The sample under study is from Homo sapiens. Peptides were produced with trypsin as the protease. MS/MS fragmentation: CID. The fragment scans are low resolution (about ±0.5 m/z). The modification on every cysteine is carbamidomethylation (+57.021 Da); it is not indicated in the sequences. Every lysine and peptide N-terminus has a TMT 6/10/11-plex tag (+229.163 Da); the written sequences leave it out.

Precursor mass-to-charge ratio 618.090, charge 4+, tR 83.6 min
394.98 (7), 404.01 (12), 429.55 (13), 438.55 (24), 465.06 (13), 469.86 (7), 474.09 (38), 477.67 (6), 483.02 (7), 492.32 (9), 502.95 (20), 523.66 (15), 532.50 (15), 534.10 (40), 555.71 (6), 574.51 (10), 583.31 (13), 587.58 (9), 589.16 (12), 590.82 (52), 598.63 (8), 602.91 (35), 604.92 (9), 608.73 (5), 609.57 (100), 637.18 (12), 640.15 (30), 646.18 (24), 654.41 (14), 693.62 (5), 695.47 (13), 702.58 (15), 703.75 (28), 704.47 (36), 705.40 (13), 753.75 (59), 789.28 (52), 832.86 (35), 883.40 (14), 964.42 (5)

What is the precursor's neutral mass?
By the relation M = (m/z − 1.00728) × 4, M is 2468.331 Da.

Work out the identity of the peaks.
574.51 = y5, 534.10 = y9^2, 590.82 = y10^2 +L, 640.15 = y11^2 +V, 703.75 = y12^2 +Q, 469.86 = y12^3, 753.75 = y13^2 +V, 502.95 = y13^3, 789.28 = y14^2 +A, 832.86 = y15^2 +S, 555.71 = y15^3, 589.16 = y16^3 +T, 492.32 = b2 +FD, 964.42 = b7, 646.18 = b10^2 +VQV, 702.58 = b11^2 +L, 693.62 = b11-H2O^2

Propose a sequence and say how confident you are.
#1 FDVNTSAVQVLIEHIGNLDR: 0.99

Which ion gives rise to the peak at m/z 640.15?
The ion y11^2 accounts for m/z 640.15: the last 11 residues (VLIEHIGNLDR), charge 2+.

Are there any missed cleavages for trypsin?
Missed sites: 0.